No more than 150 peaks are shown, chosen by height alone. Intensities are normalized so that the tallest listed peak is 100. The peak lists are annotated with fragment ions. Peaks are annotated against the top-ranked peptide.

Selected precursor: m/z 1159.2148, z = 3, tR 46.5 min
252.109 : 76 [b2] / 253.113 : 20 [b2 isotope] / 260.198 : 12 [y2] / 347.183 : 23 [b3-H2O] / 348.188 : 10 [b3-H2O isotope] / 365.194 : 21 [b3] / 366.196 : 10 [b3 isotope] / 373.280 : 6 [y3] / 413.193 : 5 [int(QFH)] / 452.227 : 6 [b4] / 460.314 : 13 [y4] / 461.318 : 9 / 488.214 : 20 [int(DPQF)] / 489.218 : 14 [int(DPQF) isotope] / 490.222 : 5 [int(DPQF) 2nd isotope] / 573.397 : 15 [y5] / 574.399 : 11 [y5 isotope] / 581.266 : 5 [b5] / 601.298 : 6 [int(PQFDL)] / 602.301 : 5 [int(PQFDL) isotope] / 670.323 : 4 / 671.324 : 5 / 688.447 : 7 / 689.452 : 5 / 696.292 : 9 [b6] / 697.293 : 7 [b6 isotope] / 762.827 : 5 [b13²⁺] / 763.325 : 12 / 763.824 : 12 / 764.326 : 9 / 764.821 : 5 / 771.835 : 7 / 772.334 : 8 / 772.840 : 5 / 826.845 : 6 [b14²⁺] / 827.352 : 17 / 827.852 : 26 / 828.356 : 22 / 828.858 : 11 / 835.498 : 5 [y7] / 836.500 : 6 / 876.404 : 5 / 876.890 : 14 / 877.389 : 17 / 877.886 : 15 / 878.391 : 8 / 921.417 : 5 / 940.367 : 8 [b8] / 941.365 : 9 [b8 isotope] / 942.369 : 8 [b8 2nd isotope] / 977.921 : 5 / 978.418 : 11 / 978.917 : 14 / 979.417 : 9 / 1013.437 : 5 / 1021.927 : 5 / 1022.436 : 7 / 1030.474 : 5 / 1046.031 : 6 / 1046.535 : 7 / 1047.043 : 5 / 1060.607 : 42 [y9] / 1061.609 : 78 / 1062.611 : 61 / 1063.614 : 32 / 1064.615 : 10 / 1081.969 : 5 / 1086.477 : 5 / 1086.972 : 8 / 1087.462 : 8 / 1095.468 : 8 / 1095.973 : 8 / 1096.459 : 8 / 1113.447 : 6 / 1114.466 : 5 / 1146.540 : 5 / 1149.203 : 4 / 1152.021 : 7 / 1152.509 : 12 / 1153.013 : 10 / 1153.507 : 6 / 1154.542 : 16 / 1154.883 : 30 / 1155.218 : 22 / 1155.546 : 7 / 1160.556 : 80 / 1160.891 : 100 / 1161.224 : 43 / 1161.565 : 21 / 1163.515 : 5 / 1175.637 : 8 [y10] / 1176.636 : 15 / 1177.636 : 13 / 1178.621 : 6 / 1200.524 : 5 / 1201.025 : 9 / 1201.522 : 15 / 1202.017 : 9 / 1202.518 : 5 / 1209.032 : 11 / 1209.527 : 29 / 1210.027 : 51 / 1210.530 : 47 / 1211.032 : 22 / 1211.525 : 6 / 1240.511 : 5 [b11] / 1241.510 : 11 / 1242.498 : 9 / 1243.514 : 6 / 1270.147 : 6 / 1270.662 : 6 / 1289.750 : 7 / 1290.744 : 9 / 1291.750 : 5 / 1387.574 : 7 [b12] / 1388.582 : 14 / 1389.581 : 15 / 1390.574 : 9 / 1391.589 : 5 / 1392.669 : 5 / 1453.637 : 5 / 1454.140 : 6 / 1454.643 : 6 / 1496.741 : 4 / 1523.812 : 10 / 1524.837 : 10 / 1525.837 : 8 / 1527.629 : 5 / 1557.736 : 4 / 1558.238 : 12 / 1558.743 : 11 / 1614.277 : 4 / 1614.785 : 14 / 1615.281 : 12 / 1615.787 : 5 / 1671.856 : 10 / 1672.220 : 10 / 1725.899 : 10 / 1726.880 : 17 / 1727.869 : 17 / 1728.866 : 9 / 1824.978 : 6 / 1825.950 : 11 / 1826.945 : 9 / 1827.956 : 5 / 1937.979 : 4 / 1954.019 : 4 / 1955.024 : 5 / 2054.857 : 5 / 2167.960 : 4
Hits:
1. HNLSEDEDTAQFHQVSDSFLDPQFDLSLLK: 0.99
Precursor error: +0.3 ppm
Explained intensity: 21%
Bonds covered: 17 of 29
Source protein: Kallikrein-1E2 (KLK1E2, Q6H321)
Protein's organism: Equus caballus
Order not fixed by the main ion series: H1-N2, E7-D8, T9-Q11, V15-L20, P22-Q23, F24-D25, L29-K30

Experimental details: Source organism: Equus caballus. Paired proteomic comparison of seminal plasma and spermatozoa fractions obtained from the same ejaculates of adult stallions. The aim is to compare abundance-based functional specialization between the two semen compartments. Recorded for this sample: material: seminal plasma. Protein cleavage by trypsin. Measured on Q Exactive HF (HCD).